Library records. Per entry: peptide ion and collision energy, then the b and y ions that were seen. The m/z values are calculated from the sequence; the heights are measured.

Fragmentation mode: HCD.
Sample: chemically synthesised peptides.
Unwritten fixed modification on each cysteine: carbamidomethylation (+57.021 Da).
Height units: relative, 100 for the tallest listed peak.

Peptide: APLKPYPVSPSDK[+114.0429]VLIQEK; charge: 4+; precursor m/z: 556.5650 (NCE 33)
147.113 14 "y1"
169.097 16 "b2"
276.155 22 "y2"
282.181 7 "b3"
315.695 3 "y5^2+"
335.700 5 "b6^2+"
384.226 44 "b7^2+"
404.214 34 "y3"
410.276 9 "b4"
433.760 9 "b8^2+"
477.276 9 "b9^2+"
486.298 9 "y7^2+"
507.329 7 "b5"
517.298 62 "y4"
543.811 3 "y8^2+"
587.327 7 "y9^2+"
607.349 5 "b16^3+"
626.832 8 "b12^2+"
630.382 100 "y5"
635.854 76 "y10^2+"
670.392 69 "b6"
679.370 54 "y11^2+"
718.072 2 "y18^3+"
729.451 44 "y6"
777.430 27 "y13^2+"
853.977 3 "b15^2+"
858.962 3 "y14^2+"
866.513 16 "b8"
907.488 9 "y15^2+"
953.545 14 "b9"
971.588 8 "y7"
1086.615 8 "y8"
1173.647 11 "y9"
1252.657 2 "b12"
1270.700 11 "y10"
1357.732 6 "y11"

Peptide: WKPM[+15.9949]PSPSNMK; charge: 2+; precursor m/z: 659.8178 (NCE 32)
147.113 18 "y1"
278.153 5 "y2"
315.182 19 "b2"
380.687 5 "y7^2+"
392.196 3 "y3"
454.204 3 "y8^2+"
479.228 2 "y4"
502.731 63 "y9^2+"
559.270 7 "b4"
566.778 13 "y10^2+"
576.281 27 "y5"
663.313 5 "y6"
743.354 6 "b6"
760.366 100 "y7"
907.401 5 "y8"
1004.454 73 "y9"
1041.482 3 "b9"

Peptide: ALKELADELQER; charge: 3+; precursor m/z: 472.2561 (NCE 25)
175.119 12 "y1"
185.128 10 "b2"
216.614 3 "y3^2+"
273.156 11 "y4^2+"
304.162 27 "y2"
313.223 1 "b3"
371.211 8 "b7^2+"
395.190 5 "y6^2+"
432.220 90 "y3"
435.732 8 "b8^2+"
442.266 6 "b4"
545.304 100 "y4"
555.350 14 "b5"
615.820 33 "y10^2+"
626.387 11 "b6"
672.362 6 "y11^2+"
674.347 18 "y5"
741.414 19 "b7"
789.374 21 "y6"
870.457 35 "b8"
973.495 2 "y8"
983.541 2 "b9"
1102.537 1 "y9"

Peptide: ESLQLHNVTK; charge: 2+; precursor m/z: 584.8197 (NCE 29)
147.113 50 "y1"
217.082 25 "b2"
248.160 51 "y2"
299.669 1 "y5^2+"
330.166 8 "b3"
347.229 8 "y3"
420.240 13 "y7^2+"
458.225 14 "b4"
461.272 45 "y4"
476.782 51 "y8^2+"
520.298 39 "y9^2+"
571.309 5 "b5"
598.331 100 "y5"
708.367 11 "b6"
711.415 96 "y6"
839.473 53 "y7"
921.479 15 "b8"
952.557 20 "y8"
1022.527 11 "b9"
1039.589 4 "y9"

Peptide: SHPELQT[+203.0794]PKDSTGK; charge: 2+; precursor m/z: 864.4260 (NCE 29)
225.098 100 "b2"
392.214 6 "y4"
451.194 6 "b4"
507.241 4 "y5"
564.278 4 "b5"
692.336 5 "b6"
732.389 17 "y7"
752.380 17 "y12^2+"
1503.754 5 "y12"

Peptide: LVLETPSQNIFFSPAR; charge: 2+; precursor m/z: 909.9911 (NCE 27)
175.119 10 "y1"
213.160 32 "b2"
326.244 13 "b3"
343.209 12 "y3"
430.241 17 "y4"
455.286 11 "b4"
556.334 13 "b5"
577.309 10 "y5"
632.328 17 "y11^2+"
682.852 17 "y12^2+"
724.378 23 "y6"
803.915 5 "y14^2+"
951.505 10 "y8"
1166.595 9 "y10"
1263.648 100 "y11"
1364.696 28 "y12"
1493.738 12 "y13"
1573.826 5 "b14"
1606.822 6 "y14"
1644.863 5 "b15"

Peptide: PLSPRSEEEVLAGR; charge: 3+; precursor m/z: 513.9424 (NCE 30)
175.119 2 "y1"
211.144 10 "b2"
232.140 1 "y2"
298.176 3 "b3"
303.178 6 "y3"
416.262 9 "y4"
513.249 4 "b9^2+"
515.330 5 "y5"
562.783 2 "b10^2+"
621.826 18 "y11^2+"
644.373 3 "y6"
665.341 100 "y12^2+"
721.884 58 "y13^2+"
773.415 1 "y7"
989.490 1 "y9"
1025.490 4 "b9"
1124.558 2 "b10"

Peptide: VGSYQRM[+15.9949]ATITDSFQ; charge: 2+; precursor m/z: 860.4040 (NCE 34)
147.076 100 "y1"
157.097 7 "b2"
244.129 5 "b3"
294.145 49 "y2"
381.177 5 "y3"
407.193 1 "b4"
455.216 5 "b8^2+"
505.740 13 "b9^2+"
535.251 2 "b5"
597.251 4 "y5"
612.806 4 "b11^2+"
670.319 6 "b12^2+"
691.352 10 "b6"
713.835 2 "b13^2+"
838.388 5 "b7"
882.420 2 "y8"
909.425 14 "b8"
1010.472 24 "b9"
1123.556 26 "b10"
1185.557 2 "y10"
1224.604 8 "b11"
1339.631 18 "b12"
1426.663 10 "b13"
1573.732 4 "b14"

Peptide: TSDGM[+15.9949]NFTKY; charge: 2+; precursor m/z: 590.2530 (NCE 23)
182.081 28 "y1"
189.087 52 "b2"
304.114 12 "b3"
310.176 42 "y2"
361.135 2 "b4"
411.224 25 "y3"
496.213 10 "y8^2+"
499.716 18 "b9^2+"
508.171 5 "b5"
539.729 19 "y9^2+"
622.214 6 "b6"
672.335 14 "y5"
769.282 16 "b7"
819.371 6 "y6"
870.330 33 "b8"
876.392 33 "y7"
991.419 100 "y8"
998.425 15 "b9"
1078.451 19 "y9"

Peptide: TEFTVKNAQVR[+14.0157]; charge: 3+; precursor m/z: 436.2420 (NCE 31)
189.135 25 "y1"
231.098 37 "b2"
288.203 9 "y2"
365.222 45 "y6^2+"
378.166 3 "b3"
414.756 22 "y7^2+"
416.262 13 "y3"
465.280 20 "y8^2+"
487.299 27 "y4"
538.814 59 "y9^2+"
601.342 100 "y5"
603.336 15 "y10^2+"
729.437 68 "y6"
828.505 24 "y7"
929.553 4 "y8"

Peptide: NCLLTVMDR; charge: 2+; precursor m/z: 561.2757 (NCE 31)
175.119 23 "y1"
275.081 61 "b2"
290.146 2 "y2"
388.165 42 "b3"
421.186 15 "y3"
520.255 24 "y4"
621.302 74 "y5"
734.387 100 "y6"
847.471 87 "y7"
1007.501 3 "y8"

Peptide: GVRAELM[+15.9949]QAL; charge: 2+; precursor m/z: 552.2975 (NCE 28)
132.102 24 "y1"
157.097 2 "b2"
203.139 32 "y2"
313.685 6 "b6^2+"
331.198 10 "y3"
384.235 5 "b4"
387.202 93 "b7^2+"
451.232 80 "b8^2+"
478.233 23 "y4"
486.750 63 "b9^2+"
513.278 26 "b5"
591.317 1 "y5"
626.362 61 "b6"
773.397 100 "b7"
901.456 57 "b8"
947.498 2 "y8"
972.493 20 "b9"

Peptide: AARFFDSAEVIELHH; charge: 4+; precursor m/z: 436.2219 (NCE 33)
136.078 2 "y3^3+"
143.081 7 "b2"
156.077 100 "y1"
203.614 3 "y3^2+"
293.136 43 "y2"
297.163 2 "b5^2+"
299.183 30 "b3"
324.677 14 "y5^2+"
354.677 6 "b6^2+"
374.211 6 "y6^2+"
398.193 14 "b7^2+"
406.220 38 "y3"
433.711 7 "b8^2+"
438.732 2 "y7^2+"
446.251 19 "b4"
474.251 3 "y8^2+"
498.233 3 "b9^2+"
517.767 1 "y9^2+"
535.262 74 "y4"
593.319 17 "b5"
648.346 59 "y5"
708.346 36 "b6"
747.415 22 "y6"
795.378 27 "b7"
866.416 25 "b8"
876.457 6 "y7"
995.458 40 "b9"
1094.526 3 "b10"